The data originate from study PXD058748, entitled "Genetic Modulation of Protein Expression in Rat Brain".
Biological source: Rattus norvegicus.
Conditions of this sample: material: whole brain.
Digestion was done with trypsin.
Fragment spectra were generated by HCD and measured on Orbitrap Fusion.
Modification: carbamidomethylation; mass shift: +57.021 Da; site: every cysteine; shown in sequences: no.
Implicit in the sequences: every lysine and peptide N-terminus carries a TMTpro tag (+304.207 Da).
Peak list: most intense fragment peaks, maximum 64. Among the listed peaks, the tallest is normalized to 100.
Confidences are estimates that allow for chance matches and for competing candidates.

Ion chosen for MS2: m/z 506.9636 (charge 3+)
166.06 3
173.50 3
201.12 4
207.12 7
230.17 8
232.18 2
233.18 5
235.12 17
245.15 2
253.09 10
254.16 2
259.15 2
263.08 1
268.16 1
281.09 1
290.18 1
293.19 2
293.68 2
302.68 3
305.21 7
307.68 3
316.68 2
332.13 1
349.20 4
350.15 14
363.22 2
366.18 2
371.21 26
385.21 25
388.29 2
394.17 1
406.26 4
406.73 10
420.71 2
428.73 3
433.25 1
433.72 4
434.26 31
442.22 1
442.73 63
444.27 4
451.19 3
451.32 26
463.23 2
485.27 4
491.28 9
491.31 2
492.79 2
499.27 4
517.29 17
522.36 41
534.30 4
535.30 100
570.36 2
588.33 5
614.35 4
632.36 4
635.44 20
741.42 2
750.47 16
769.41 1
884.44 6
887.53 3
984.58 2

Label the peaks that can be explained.
451.32: y1+ +K, 522.36: y2+ +A, 635.44: y3+ +I, 750.47: y4+ +D, 887.53: y5+ +H, 444.27: y5++, 984.58: y6+ +P, 492.79: y6++, 434.26: b1+ +E, 535.30: b2+ +T, 632.36: b3+ +P, 769.41: b4+ +H, 385.21: b4++, 884.44: b5+ +D, 442.73: b5++, 499.27: b6++ +I, 517.29: b2-H2O+, 614.35: b3-H2O+, 433.72: b5-H2O++, 406.26: a1+, 741.42: a4+, 207.12: internal PH-CO, 235.12: internal PH, 253.09: internal HD, 350.15: internal PHD, 366.18: internal HDI, 451.19: internal TPHD, 463.23: internal PHDI, 305.21: whole tag

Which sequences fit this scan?
ETPHDIAK
Chance of being right: 99%

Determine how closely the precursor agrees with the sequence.
The expected m/z is 506.9639, making the error -0.6 ppm.

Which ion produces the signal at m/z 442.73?
What appears at m/z 442.73 is b5++, namely the first 5 residues (ETPHD), charge 2+.

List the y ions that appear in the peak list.
y1, y2, y3, y4, y5 and y6.

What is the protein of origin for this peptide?
Sorbitol dehydrogenase (Sord, P27867), residues 227 to 234.